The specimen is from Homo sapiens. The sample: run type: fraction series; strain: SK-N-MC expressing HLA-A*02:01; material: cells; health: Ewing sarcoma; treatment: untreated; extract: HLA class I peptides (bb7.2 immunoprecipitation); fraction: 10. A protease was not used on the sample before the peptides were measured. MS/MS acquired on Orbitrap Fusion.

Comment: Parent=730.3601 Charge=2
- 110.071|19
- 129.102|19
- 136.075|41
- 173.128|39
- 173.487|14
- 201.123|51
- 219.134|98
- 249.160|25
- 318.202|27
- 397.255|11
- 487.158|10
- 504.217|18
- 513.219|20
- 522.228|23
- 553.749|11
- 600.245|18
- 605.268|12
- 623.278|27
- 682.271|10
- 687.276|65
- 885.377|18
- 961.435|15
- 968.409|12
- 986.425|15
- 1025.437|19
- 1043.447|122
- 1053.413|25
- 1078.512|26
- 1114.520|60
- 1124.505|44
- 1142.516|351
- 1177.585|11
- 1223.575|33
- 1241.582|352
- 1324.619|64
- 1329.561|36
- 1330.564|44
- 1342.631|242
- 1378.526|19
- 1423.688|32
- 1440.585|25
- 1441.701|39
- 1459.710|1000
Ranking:
#1 SIM[Oxidation]DHSPTTGVVTV (secure)
Modified residues: oxidation on M3; Theoretical neutral mass: 1458.7024 Da; Error: +2.2 ppm; Bond coverage: 9 of 13; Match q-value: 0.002; Protein match: Stannin (SNN, O75324); Protein's organism: Homo sapiens
Annotation: {"219.134": "y(2) +TV", "318.202": "y(3) +V", "201.123": "b(2) +SI", "600.245": "b(5) +M[Oxidation]DH", "687.276": "b(6) +S", "885.377": "b(8) +PT", "986.425": "b(9) +T", "1043.447": "b(10) +G", "522.228": "b(10)++", "1142.516": "b(11) +V", "1241.582": "b(12) +V", "1342.631": "b(13) +T", "623.278": "b(6)-CH4SO", "968.409": "b(9)-H2O", "1025.437": "b(10)-H2O", "513.219": "b(10)-H2O++", "1078.512": "b(11)-CH4SO", "1124.505": "b(11)-H2O", "1177.585": "b(12)-CH4SO", "1223.575": "b(12)-H2O", "1324.619": "b(13)-H2O", "173.128": "a(2)", "1114.520": "a(11)", "1459.710": "parent", "487.158": "internal-M[Oxidation]DHS", "110.071": "H immonium"}